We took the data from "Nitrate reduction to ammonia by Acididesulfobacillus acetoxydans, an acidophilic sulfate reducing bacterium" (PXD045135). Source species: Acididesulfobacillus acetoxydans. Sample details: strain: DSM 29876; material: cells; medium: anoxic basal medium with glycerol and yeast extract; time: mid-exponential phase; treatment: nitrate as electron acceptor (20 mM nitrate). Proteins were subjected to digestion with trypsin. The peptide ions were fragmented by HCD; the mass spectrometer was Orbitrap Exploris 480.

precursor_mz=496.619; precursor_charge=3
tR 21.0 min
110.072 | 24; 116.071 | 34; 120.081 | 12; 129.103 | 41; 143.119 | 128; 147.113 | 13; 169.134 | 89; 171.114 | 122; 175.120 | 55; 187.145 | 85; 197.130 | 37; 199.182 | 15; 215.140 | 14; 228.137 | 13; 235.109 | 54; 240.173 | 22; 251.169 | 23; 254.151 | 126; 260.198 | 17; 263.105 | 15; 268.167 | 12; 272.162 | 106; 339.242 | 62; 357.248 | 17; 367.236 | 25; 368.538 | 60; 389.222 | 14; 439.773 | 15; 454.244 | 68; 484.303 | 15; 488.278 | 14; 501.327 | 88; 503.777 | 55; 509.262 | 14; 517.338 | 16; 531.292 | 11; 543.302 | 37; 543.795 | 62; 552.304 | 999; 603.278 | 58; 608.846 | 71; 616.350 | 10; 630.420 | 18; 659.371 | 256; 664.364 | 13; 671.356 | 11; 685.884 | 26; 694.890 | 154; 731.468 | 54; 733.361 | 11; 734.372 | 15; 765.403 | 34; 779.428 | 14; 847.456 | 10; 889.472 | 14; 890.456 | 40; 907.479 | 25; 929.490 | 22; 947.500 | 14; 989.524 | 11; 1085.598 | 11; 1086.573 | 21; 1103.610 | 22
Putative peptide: VATIPVGYADGLRR
Reliability: firm
Could also be: none
Modified residues: none; Chemical formula: C66H110N20O19; Monoisotopic mass: 1486.8256 Da; Backbone bonds with an ion: 9 of 13; Species: Acididesulfobacillus acetoxydans; Precursor neutral mass: 1486.835 Da; Residues the ladder does not order: G7-A9, G11-R13
Fragment assignments: y(1) = 175.12 | y(4) = 501.33 | y(4)(2+) = 251.17 | y(5) = 616.35 | y(8) = 907.48 | y(8)(2+) = 454.24 | y(9)(2+) = 503.78 | y(10) = 1103.61 | y(10)(2+) = 552.30 | y(11)(2+) = 608.85 | y(12)(2+) = 659.37 | y(13)(2+) = 694.89 | b(2) = 171.11 | b(3) = 272.16 | y(4)-17 = 484.30 | y(8)-18 = 889.47 | y(8)-17 = 890.46 | y(9)-17 = 989.52 | y(10)-18 = 1085.60 | y(10)-17 = 1086.57 | y(10)-18(2+) = 543.30 | y(10)-17(2+) = 543.80 | y(13)-18(2+) = 685.88 | b(3)-18 = 254.15 | b(4)-18 = 367.24 | a(2) = 143.12 | internal-PV-28 = 169.13 | internal-TI-28 = 187.15 | internal-PV = 197.13 | internal-TI = 215.14 | internal-YA = 235.11 | internal-PVGYAD = 603.28